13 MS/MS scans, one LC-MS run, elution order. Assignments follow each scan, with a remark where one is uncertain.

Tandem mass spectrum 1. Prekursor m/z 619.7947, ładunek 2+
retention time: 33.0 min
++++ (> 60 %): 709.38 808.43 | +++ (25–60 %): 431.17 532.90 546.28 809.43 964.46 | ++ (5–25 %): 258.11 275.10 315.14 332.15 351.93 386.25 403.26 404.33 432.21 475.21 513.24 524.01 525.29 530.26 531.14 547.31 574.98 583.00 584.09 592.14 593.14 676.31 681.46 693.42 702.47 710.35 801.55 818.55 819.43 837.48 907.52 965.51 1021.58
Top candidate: [+57.0215]-C[+57.0215]GGVVYAAEQK
Estimated confidence: 0.70
Runners-up: none close
Peaks accounted for: 258.11 is y2-NH3 or b2-NH3; 275.10 is b2 or y2; 315.14 is b3-NH3; 332.15 is b3; 386.25 is y3-H2O; 403.26 is a4; 431.17 is b4; 432.21 is b4 iso1; 475.21 is y4; 530.26 is b5; 531.14 is b5 iso1; 546.28 is y5; 547.31 is y5 iso1; 693.42 is b6; 709.38 is y6; 710.35 is y6 iso1; 808.43 is y7; 809.43 is y7 iso1; 907.52 is y8; 964.46 is y9 or b9; 1021.58 is y10

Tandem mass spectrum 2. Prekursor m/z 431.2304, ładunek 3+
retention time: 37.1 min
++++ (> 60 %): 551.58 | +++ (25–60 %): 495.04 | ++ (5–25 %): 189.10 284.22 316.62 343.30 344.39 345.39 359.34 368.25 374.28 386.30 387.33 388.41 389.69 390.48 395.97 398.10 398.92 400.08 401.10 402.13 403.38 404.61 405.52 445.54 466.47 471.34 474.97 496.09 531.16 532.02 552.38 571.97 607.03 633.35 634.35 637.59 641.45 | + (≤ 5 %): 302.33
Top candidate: STPTNTSSLRAR isolated at M+1
Estimated confidence: 0.45
Runners-up: none close
Peaks accounted for: 189.10 is b2; 345.39 is y6^2 or b7^2; 395.97 is y7^2; 402.13 is y3 or y11^3; 445.54 is b9^2; 551.58 is y10^2

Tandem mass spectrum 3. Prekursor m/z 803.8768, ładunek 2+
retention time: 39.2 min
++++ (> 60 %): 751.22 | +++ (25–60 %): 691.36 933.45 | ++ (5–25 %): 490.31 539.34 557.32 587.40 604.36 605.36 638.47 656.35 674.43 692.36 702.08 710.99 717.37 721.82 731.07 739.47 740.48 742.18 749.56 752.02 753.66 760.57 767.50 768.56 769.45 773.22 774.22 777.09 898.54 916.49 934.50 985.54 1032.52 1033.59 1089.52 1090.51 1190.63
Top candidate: SVTETGVELSNE[+57.0215]ER
Estimated confidence: 0.20
Runners-up: SVTETGVELSNEE[+57.0215]R 0.20
Localization is not certain.
Peaks accounted for, taking the likeliest candidate: 557.32 is b6-H2O; 604.36 is y4; 605.36 is y4 iso1; 656.35 is b7-H2O; 674.43 is b7; 691.36 is y5; 692.36 is y5 iso1; 702.08 is y12-H2O^2; 710.99 is y12^2; 760.57 is y13^2; 898.54 is b9-H2O; 916.49 is b9; 933.45 is y7; 934.50 is y7 iso1; 985.54 is b10-H2O; 1032.52 is y8; 1033.59 is y8 iso1; 1089.52 is y9; 1090.51 is y9 iso1; 1190.63 is y10

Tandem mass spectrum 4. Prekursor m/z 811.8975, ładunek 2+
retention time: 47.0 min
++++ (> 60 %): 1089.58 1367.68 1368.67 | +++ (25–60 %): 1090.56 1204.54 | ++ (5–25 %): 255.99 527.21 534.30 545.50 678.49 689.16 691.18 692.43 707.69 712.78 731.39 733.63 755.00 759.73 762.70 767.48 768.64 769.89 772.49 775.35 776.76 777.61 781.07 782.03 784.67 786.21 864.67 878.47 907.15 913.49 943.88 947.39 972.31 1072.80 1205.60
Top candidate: [+57.0215]-VVYDPQTAEELSSK
Estimated confidence: 0.30
Runners-up: none close
Peaks accounted for: 534.30 is b4; 545.50 is y10^2; 692.43 is y6; 731.39 is a6; 913.49 is b8-H2O; 1089.58 is y10; 1090.56 is y10 iso1; 1204.54 is y11; 1205.60 is y11 iso1; 1367.68 is y12; 1368.67 is y12 iso1

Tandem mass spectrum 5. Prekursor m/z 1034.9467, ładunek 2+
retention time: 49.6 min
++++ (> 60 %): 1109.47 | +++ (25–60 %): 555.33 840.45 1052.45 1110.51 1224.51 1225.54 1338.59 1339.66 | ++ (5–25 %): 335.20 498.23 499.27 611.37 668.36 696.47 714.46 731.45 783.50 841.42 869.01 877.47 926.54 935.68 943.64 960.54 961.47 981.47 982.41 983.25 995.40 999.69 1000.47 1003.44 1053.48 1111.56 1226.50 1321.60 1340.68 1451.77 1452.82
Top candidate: SLDSTNLNDGPDGD[+57.0215]IYC[+57.0215]R
Estimated confidence: 0.55
Runners-up: SLDSTNLNDGPD[+57.0215]GDIYC[+57.0215]R 0.15
Localization is not certain.
Peaks accounted for, taking the likeliest candidate: 335.20 is y2; 498.23 is y3; 499.27 is y3 iso1; 555.33 is y9^2; 611.37 is y4; 714.46 is b7-NH3; 731.45 is b7; 783.50 is y5 or y13^2; 840.45 is y6; 841.42 is y6 iso1; 877.47 is y15^2; 960.54 is b9; 961.47 is b9 iso1; 1052.45 is y8; 1053.48 is y8 iso1; 1109.47 is y9; 1110.51 is y9 iso1; 1224.51 is y10; 1225.54 is y10 iso1; 1321.60 is y11-NH3; 1338.59 is y11; 1339.66 is y11 iso1; 1451.77 is y12; 1452.82 is y12 iso1

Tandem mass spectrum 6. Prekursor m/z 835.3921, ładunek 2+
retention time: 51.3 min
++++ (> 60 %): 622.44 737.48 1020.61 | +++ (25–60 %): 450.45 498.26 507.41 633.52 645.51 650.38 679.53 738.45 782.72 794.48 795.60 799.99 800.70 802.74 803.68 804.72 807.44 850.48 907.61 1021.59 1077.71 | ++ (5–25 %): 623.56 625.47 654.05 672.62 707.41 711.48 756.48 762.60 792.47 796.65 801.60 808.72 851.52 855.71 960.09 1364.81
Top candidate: [+57.0215]-TFDNDGLIDGDKFR
Estimated confidence: 0.40
Runners-up: TFD[+57.0215]NDGLIDGDKFR 0.15; TFDND[+57.0215]GLIDGDKFR 0.10
Localization is not certain.
Peaks accounted for, taking the likeliest candidate: 450.45 is y3; 507.41 is a4; 622.44 is y5; 623.56 is y5 iso1; 625.47 is y11^2; 650.38 is b5; 707.41 is b6; 737.48 is y6; 738.45 is y6 iso1; 756.48 is y13^2; 792.47 is a7; 850.48 is y7; 851.52 is y7 iso1; 1020.61 is y9; 1021.59 is y9 iso1; 1364.81 is y12

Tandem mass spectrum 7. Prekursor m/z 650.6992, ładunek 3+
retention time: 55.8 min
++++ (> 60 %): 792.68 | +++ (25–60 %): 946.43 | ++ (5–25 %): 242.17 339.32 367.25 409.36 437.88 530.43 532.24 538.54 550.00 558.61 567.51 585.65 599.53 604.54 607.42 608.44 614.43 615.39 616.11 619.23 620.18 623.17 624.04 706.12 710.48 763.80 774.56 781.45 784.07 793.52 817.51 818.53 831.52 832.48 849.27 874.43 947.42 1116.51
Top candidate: GPVLPIKNE[+57.0215]QPAVVEFR
Estimated confidence: 0.20
Runners-up: GPVLPIKNEQPAVVE[+57.0215]FR 0.15
Localization is not certain.
Peaks accounted for, taking the likeliest candidate: 367.25 is b4; 409.36 is y7^2; 532.24 is y4-H2O; 567.51 is b10^2; 599.53 is y15^3; 614.43 is y10-H2O^2; 616.11 is b11^2; 623.17 is y10^2; 792.68 is y13^2; 817.51 is y7; 818.53 is y7 iso1; 849.27 is y14^2

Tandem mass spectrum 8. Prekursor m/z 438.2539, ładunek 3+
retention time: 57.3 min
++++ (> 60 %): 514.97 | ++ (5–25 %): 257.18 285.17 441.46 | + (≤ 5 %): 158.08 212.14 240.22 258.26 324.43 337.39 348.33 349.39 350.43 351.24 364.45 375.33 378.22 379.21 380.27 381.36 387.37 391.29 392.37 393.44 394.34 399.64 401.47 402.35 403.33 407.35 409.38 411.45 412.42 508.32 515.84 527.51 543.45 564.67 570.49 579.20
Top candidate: unknown

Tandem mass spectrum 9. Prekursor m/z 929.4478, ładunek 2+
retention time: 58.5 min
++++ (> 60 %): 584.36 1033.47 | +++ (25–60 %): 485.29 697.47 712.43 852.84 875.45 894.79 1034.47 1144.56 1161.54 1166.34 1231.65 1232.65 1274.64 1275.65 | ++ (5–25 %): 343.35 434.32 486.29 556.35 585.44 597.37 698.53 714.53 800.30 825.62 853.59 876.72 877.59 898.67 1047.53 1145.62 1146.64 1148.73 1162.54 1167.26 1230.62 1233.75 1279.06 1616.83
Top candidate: [+57.0215]-IANEVLQTGYDYTEGK
Estimated confidence: 0.70
Runners-up: none close
Peaks accounted for: 434.32 is y4; 485.29 is b4; 486.29 is b4 iso1; 556.35 is a5; 584.36 is b5; 585.44 is b5 iso1; 597.37 is y5; 697.47 is b6; 698.53 is b6 iso1; 712.43 is y6; 825.62 is b7; 875.45 is y7; 1033.47 is y9; 1034.47 is y9 iso1; 1144.56 is y10-NH3; 1145.62 is y10-NH3 iso1; 1146.64 is b10; 1161.54 is y10; 1162.54 is y10 iso1; 1274.64 is y11; 1275.65 is y11 iso1; 1616.83 is y14

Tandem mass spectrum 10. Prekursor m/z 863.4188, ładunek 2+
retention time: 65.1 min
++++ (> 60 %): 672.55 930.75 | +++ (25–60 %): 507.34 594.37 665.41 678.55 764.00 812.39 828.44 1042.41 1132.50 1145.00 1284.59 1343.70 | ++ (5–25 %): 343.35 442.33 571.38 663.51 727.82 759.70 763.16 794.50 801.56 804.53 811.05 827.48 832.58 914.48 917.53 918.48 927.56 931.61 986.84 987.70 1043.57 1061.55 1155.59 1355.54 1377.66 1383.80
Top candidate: [+57.0215]-TALVELDDFASGTSSR
Estimated confidence: 0.75
Runners-up: none close
Peaks accounted for: 343.35 is b3; 442.33 is b4; 507.34 is y5; 571.38 is b5; 594.37 is y6; 665.41 is y7; 794.50 is y8-H2O; 812.39 is y8; 914.48 is b8; 927.56 is y9; 1042.41 is y10; 1061.55 is b9; 1132.50 is b10; 1155.59 is y11; 1284.59 is y12; 1377.66 is b13; 1383.80 is y13

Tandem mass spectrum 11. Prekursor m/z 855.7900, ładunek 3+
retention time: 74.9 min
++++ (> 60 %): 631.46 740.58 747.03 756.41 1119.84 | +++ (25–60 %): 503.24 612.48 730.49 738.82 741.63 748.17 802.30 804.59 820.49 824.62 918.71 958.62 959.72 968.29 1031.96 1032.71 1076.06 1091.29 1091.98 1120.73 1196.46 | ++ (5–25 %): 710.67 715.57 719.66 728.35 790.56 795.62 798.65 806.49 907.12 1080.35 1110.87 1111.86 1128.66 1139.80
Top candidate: LQVEH[+57.0215]TVTEEITGIDLVQSQIR
Estimated confidence: 0.10
Runners-up: [+57.0215]-LQVEHTVTEEITGIDLVQSQIR 0.10; LQVEHTVTE[+57.0215]EITGIDLVQSQIR 0.05; LQVE[+57.0215]HTVTEEITGIDLVQSQIR 0.05
Localization is not certain.
Peaks accounted for, taking the likeliest candidate: 503.24 is y4; 612.48 is b10^2; 631.46 is y5; 710.67 is b12-H2O^2; 719.66 is b12^2; 730.49 is y6; 795.62 is b14-H2O^2; 804.59 is b14^2; 918.71 is b16^2; 958.62 is y8; 968.29 is b17^2; 1031.96 is b18^2; 1128.66 is y10; 1139.80 is b20^2; 1196.46 is b21^2

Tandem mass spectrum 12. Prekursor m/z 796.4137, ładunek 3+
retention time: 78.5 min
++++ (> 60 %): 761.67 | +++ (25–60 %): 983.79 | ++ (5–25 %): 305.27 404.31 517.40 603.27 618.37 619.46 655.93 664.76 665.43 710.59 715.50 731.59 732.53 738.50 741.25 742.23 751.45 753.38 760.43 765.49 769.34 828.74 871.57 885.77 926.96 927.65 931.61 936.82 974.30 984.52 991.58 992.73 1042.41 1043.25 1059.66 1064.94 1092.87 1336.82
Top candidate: [+57.0215]-IQTVENELDQTQEALTLVTGK
Estimated confidence: 0.40
Runners-up: IQTVE[+57.0215]NELDQTQEALTLVTGK 0.20; IQTVENE[+57.0215]LDQTQEALTLVTGK 0.10
Localization is not certain.
Peaks accounted for, taking the likeliest candidate: 305.27 is y3; 404.31 is y4; 517.40 is y5; 618.37 is y6; 619.46 is y6 iso1; 655.93 is b11-H2O^2; 664.76 is b11^2; 731.59 is y7; 732.53 is y7 iso1; 828.74 is b14^2; 885.77 is b15^2; 926.96 is b16-H2O^2; 931.61 is y9; 983.79 is b17-H2O^2; 984.52 is b8; 1042.41 is b18^2; 1059.66 is y10; 1092.87 is b19^2

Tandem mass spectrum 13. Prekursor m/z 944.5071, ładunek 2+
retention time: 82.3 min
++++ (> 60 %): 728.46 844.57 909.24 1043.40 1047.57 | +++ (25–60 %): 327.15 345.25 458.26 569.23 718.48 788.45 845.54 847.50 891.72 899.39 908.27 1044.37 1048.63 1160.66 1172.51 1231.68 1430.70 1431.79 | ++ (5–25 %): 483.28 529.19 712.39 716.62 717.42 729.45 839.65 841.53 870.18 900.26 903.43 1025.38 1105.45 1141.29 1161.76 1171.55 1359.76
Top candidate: [+27.9949]-SASAIAQALLSESEKNIK
Estimated confidence: 0.40
Runners-up: none close
Peaks accounted for: 327.15 is b4-H2O; 345.25 is b4; 458.26 is b5; 529.19 is b6; 718.48 is y6; 728.46 is b8; 729.45 is b8 iso1; 841.53 is b9; 847.50 is y7; 1047.57 is y9; 1048.63 is y9 iso1; 1160.66 is y10; 1161.76 is y10 iso1; 1231.68 is y11; 1359.76 is y12; 1430.70 is y13; 1431.79 is y13 iso1

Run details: The material is from Drosophila melanogaster. Experimental condition: material: brain (adult neurons); genotype: elavGS-driven polyPR (90-100 repeats) with GSTAP tag; treatment: bait: polyPR; extract: tandem affinity purification (GSTAP). The protease here was trypsin. Instrument used: LTQ Orbitrap Velos. Fragmentation used: CID. Low-resolution MS/MS; allow 0.5 m/z on fragment masses.